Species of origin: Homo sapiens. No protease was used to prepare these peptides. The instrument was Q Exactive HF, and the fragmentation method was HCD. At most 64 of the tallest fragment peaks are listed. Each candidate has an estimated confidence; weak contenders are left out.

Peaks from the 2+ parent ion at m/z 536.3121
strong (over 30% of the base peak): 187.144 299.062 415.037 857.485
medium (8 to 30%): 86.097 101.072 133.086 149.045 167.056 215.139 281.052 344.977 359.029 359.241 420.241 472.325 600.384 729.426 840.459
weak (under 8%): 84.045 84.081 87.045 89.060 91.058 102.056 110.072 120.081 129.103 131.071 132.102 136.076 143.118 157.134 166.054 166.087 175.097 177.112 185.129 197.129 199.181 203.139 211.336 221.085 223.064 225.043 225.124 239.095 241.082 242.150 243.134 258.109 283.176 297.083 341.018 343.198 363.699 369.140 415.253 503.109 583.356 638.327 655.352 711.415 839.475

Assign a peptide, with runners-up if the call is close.
TLQEQLRAL, confident

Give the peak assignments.
132.10 -> y(1), 203.14 -> y(2), 359.24 -> y(3), 472.33 -> y(4), 600.38 -> y(5), 729.43 -> y(6), 857.49 -> y(7), 215.14 -> b(2), 343.20 -> b(3), 185.13 -> y(2)-H2O, 583.36 -> y(5)-NH3, 711.42 -> y(6)-H2O, 839.48 -> y(7)-H2O, 840.46 -> y(7)-NH3, 420.24 -> y(7)-H2O^2, 197.13 -> b(2)-H2O, 187.14 -> a(2), 242.15 -> internal-LQ, 258.11 -> internal-QE, 84.05 -> imm. E-H2O, 86.10 -> imm. L/I, 101.07 -> imm. Q, 102.06 -> imm. E

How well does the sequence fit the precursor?
The theoretical m/z is 536.3115, which gives an error of +1.2 ppm.

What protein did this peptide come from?
DNA topoisomerase I, mitochondrial (TOP1MT, Q969P6), residues 433 to 441.

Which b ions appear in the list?
b2 and b3.

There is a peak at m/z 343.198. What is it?
m/z 343.198 is assigned as b(3), that is, the first 3 residues (TLQ), charge 1+.